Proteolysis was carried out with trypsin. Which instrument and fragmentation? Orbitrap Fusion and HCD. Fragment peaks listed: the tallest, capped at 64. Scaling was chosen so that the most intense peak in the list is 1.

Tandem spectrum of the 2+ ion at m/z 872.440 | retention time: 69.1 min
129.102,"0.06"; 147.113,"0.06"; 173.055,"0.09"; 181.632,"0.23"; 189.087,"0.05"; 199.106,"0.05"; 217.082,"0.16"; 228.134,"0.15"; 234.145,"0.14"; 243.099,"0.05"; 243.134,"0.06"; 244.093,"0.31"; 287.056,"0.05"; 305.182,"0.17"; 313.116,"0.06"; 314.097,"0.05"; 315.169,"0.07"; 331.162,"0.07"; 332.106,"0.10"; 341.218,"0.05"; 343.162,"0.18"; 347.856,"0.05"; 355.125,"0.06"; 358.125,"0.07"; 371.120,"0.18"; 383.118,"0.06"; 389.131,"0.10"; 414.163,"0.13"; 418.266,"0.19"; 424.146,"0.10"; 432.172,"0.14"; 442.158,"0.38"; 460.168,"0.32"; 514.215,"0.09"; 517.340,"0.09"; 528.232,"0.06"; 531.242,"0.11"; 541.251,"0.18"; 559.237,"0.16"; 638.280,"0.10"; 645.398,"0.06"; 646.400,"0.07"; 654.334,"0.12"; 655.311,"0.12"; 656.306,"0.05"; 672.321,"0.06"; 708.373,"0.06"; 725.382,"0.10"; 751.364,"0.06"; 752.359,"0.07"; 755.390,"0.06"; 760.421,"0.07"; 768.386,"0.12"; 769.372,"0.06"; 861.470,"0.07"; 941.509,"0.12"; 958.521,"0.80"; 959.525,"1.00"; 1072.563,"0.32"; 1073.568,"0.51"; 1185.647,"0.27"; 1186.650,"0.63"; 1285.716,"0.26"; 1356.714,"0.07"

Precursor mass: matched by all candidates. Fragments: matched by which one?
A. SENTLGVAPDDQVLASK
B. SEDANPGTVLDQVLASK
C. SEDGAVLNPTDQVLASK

(C)
A count of matched b and y ions gives 9 for A, 9 for B and 17 for C.

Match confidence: 99%
Assignments:
| m/z | ion |
|---|---|
| 147.113 | y_1 |
| 234.145 | y_2 |
| 305.182 | y_3 |
| 418.266 | y_4 |
| 517.340 | y_5 |
| 645.398 | y_6 |
| 760.421 | y_7 |
| 861.470 | y_8 |
| 958.521 | y_9 |
| 1072.563 | y_10 |
| 1185.647 | y_11 |
| 217.082 | b_2 |
| 332.106 | b_3 |
| 389.131 | b_4 |
| 460.168 | b_5 |
| 559.237 | b_6 |
| 672.321 | b_7 |
| 129.102 | y_1-H2O |
| 314.097 | b_3-H2O |
| 371.120 | b_4-H2O |
| 442.158 | b_5-H2O |
| 189.087 | a_2 |
| 432.172 | a_5 |
| 531.242 | a_6 |
| 173.055 | int DG |
| 199.106 | int PT |
| 228.134 | int LN |
| 244.093 | int DQ |
| 341.218 | int QVL |
| 343.162 | int DQV |